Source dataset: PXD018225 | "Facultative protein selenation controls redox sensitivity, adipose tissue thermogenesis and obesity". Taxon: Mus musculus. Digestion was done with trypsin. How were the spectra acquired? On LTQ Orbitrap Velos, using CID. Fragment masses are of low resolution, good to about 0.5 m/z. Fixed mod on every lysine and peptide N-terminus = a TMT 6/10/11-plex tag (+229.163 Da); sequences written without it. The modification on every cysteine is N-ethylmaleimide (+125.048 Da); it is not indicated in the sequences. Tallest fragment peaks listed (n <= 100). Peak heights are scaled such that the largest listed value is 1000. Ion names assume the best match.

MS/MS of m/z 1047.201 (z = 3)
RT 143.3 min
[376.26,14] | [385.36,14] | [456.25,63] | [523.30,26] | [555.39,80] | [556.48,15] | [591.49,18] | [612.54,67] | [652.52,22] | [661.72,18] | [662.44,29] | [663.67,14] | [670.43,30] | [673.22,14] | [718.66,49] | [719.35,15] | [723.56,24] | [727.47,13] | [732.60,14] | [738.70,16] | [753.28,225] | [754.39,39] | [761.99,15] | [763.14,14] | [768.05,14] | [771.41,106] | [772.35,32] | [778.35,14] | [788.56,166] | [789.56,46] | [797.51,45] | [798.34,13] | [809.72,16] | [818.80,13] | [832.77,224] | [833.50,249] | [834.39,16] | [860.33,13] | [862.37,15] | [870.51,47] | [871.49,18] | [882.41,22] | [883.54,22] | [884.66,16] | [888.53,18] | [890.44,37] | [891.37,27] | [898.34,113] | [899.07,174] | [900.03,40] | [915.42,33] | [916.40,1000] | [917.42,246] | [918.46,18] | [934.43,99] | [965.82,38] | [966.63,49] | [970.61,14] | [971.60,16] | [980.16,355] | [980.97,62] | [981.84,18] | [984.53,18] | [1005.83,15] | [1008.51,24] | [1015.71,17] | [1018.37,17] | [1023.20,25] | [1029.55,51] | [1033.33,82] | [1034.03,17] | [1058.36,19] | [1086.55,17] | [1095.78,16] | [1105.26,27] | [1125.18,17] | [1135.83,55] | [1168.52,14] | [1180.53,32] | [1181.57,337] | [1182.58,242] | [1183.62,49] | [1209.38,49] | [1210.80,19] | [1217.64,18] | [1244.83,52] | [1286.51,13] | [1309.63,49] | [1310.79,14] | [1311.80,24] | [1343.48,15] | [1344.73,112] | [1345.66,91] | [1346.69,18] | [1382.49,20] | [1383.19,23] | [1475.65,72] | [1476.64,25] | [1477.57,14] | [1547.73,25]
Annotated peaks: y2 523.30 | y3 652.52 | y4 723.56 | y5 870.51 | y8 1181.57 | y9 1344.73 | y10 1475.65 | b6 882.41 | b13^2 797.51 | b14^2 832.77 | b15^2 898.34 | b16^2 980.16 | b21^2 1244.83 | b13-H2O^2 788.56 | y5 M+1 871.49 | y8 M+1 1182.58 | y9 M+1 1345.66 | y10 M+1 1476.64
Rank 1: HGEEVTPEDVLSAAMYPDVFAQ[Deamidated]FK (almost certain, 98%)
Formula: C137[13C]8H217N29[15N]2O44S
Theoretical neutral mass: 3138.5625 Da
Share of listed intensity explained: 33%